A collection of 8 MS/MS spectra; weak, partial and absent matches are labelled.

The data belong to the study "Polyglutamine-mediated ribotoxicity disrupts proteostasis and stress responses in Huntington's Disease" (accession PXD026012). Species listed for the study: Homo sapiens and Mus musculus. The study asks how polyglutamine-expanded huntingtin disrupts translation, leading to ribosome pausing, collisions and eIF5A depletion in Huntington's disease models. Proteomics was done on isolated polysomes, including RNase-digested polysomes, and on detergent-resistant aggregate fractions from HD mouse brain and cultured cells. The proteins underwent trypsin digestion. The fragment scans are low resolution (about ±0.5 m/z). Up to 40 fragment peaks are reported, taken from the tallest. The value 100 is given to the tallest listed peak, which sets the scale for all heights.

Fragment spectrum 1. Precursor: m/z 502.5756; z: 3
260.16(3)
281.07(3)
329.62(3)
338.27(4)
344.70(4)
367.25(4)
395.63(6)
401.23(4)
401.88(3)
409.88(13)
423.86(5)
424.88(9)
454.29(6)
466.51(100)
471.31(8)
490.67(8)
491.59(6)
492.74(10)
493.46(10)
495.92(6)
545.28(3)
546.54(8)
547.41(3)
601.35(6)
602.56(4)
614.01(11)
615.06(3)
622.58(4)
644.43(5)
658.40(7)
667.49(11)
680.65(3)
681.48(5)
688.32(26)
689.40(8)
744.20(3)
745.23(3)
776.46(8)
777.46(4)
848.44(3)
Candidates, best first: {"[Carbamidomethyl]-MKVELC[Carbamidomethyl]SFSGYK": "possible", "MKVE[Carbamidomethyl]LC[Carbamidomethyl]SFSGYK": "unlikely", "MK[Carbamidomethyl]VELC[Carbamidomethyl]SFSGYK": "unlikely"}
Peak identities under the best match: [(344.70, "y6^2+"), (367.25, "y3"), (409.88, "b6^2+"), (424.88, "y7^2+"), (454.29, "y4"), (545.28, "b4"), (601.35, "y5"), (658.40, "b5"), (688.32, "y6"), (689.40, "y6 13C"), (848.44, "y7")]

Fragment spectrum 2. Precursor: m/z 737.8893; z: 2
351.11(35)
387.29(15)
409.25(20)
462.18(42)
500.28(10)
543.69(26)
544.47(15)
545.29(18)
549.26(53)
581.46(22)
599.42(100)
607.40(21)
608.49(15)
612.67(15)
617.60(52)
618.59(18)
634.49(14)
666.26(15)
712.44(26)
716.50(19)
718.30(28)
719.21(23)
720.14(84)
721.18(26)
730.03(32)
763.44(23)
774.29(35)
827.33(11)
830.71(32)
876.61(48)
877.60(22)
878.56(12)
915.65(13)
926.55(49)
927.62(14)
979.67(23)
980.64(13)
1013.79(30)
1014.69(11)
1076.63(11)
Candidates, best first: {"[Carbamyl]-LLETVIDVSTADR": "probable"}
Modified residues: carbamylation on the N-terminus
Calculated monoisotopic mass: 1473.7675 Da
Peak identities: [(462.18, "y4"), (500.28, "b4"), (549.26, "y5"), (581.46, "b5-H2O"), (599.42, "b5"), (712.44, "b6"), (763.44, "y7"), (876.61, "y8"), (877.60, "y8 13C"), (926.55, "b8"), (927.62, "b8 13C"), (1076.63, "y10")]

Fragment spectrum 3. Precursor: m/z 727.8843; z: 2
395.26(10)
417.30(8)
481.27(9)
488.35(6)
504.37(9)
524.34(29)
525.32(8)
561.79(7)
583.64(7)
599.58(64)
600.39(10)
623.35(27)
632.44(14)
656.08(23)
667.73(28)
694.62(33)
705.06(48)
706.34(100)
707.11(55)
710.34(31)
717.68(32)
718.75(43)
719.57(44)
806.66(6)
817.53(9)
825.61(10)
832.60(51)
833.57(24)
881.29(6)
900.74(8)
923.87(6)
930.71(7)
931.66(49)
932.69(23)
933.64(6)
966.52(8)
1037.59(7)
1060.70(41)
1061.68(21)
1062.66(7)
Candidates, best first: {"[Carbamyl]-TLHEVSLQESIR": "probable"}
Modified residues: carbamylation on the N-terminus
Calculated monoisotopic mass: 1453.7525 Da
Peak identities: [(395.26, "b3"), (504.37, "y4"), (524.34, "b4"), (525.32, "b4 13C"), (599.58, "y10^2+"), (623.35, "b5"), (632.44, "y5"), (656.08, "y11^2+"), (710.34, "b6"), (718.75, "prec-H2O^2+"), (832.60, "y7"), (833.57, "y7 13C"), (931.66, "y8"), (932.69, "y8 13C"), (1060.70, "y9"), (1061.68, "y9 13C")]

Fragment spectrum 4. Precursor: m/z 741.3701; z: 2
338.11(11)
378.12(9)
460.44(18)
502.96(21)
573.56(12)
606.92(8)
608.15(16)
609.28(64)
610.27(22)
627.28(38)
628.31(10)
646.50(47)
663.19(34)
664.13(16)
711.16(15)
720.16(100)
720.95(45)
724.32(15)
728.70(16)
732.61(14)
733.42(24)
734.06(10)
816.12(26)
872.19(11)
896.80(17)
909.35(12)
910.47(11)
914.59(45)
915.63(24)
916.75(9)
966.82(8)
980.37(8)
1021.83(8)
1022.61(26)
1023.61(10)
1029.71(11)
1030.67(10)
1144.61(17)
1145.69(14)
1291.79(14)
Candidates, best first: {"[Carbamyl]-FFDDPMLLELAK": "likely"}
Peak identities: [(338.11, "b2"), (460.44, "y4"), (573.56, "y5"), (646.50, "y11^2+"), (732.61, "prec-H2O^2+"), (909.35, "b7"), (914.59, "y8"), (915.63, "y8 13C"), (1022.61, "b8"), (1023.61, "b8 13C"), (1029.71, "y9"), (1144.61, "y10"), (1145.69, "y10 13C"), (1291.79, "y11")]

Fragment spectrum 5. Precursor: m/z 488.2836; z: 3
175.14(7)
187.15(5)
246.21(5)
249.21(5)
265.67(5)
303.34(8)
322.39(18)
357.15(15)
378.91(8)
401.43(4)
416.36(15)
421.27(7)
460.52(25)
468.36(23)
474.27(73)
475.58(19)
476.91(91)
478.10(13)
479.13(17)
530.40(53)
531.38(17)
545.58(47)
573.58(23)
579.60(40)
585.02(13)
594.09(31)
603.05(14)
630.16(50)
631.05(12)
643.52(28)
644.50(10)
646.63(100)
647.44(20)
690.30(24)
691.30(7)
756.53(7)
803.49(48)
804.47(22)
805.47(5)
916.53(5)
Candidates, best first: {"[Carbamyl]-KSDGIYIINLKR": "likely", "K[Carbamyl]SDGIYIINLKR": "unlikely"}
Peak identities under the best match: [(175.14, "y1"), (265.67, "y4^2+"), (303.34, "y2"), (322.39, "y5^2+"), (357.15, "b3-NH3"), (378.91, "y6^2+"), (416.36, "y3"), (460.52, "y7^2+"), (530.40, "y4"), (531.38, "y4 13C"), (545.58, "y9^2+"), (594.09, "y10-H2O^2+"), (603.05, "y10^2+"), (643.52, "y5"), (644.50, "y5 13C"), (646.63, "y11^2+"), (756.53, "y6"), (916.53, "b8-NH3")]

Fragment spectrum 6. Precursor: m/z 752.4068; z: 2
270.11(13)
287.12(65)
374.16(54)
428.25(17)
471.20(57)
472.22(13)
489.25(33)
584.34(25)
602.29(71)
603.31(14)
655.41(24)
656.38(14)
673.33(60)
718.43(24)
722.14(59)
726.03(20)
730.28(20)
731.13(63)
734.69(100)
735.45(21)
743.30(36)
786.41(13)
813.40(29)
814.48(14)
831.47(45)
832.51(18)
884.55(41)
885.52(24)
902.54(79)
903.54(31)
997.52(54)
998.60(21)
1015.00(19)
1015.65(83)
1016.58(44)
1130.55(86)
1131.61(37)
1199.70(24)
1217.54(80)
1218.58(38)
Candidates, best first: {"MNKNNAK[Carbamyl]ALSTLR": "unlikely"}
Peak identities: [(270.11, "y2-H2O"), (374.16, "b3"), (471.20, "b4-NH3"), (472.22, "b4-NH3 13C"), (584.34, "b5-H2O"), (602.29, "b5"), (603.31, "b5 13C"), (655.41, "b6-H2O"), (673.33, "b6"), (743.30, "prec-H2O^2+"), (813.40, "y7-H2O"), (831.47, "y7"), (832.51, "y7 13C"), (902.54, "y8"), (903.54, "y8 13C"), (1016.58, "y9"), (1130.55, "y10"), (1131.61, "y10 13C")]

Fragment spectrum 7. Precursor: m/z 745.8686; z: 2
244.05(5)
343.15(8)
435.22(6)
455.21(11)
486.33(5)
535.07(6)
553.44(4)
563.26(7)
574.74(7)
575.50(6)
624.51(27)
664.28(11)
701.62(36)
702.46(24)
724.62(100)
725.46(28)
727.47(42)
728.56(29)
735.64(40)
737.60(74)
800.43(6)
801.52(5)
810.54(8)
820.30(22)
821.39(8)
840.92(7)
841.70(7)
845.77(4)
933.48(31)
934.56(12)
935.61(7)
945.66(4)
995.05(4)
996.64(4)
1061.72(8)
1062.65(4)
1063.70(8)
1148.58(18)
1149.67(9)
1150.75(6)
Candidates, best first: {"[Carbamyl]-AEVSKLEQQC[Carbamidomethyl]QK": "likely"}
Peak identities: [(244.05, "b2"), (343.15, "b3"), (435.22, "y3"), (563.26, "y4"), (574.74, "y9^2+"), (624.51, "y10^2+"), (800.43, "b7"), (820.30, "y6"), (821.39, "y6 13C"), (933.48, "y7"), (934.56, "y7 13C"), (1061.72, "y8"), (1062.65, "y8 13C"), (1148.58, "y9"), (1149.67, "y9 13C")]

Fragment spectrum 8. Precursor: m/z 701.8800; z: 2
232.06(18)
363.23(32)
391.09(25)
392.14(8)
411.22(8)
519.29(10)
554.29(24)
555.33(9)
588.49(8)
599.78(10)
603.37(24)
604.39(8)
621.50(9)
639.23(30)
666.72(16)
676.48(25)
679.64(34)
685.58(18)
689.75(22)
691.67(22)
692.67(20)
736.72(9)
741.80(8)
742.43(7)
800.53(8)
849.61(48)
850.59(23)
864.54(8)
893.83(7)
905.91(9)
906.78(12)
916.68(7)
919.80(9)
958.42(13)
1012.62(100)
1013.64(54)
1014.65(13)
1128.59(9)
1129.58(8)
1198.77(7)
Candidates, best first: {"[Carbamidomethyl]-FWYFVSQLKK": "probable"}
Modified residues: carbamidomethylation on the N-terminus
Calculated monoisotopic mass: 1401.7445 Da
Peak identities: [(363.23, "a2"), (391.09, "b2"), (392.14, "b2 13C"), (554.29, "b3"), (555.33, "b3 13C"), (599.78, "y9^2+"), (603.37, "y5"), (604.39, "y5 13C"), (800.53, "b5"), (849.61, "y7"), (850.59, "y7 13C"), (1012.62, "y8"), (1013.64, "y8 13C"), (1128.59, "b8"), (1129.58, "b8 13C"), (1198.77, "y9")]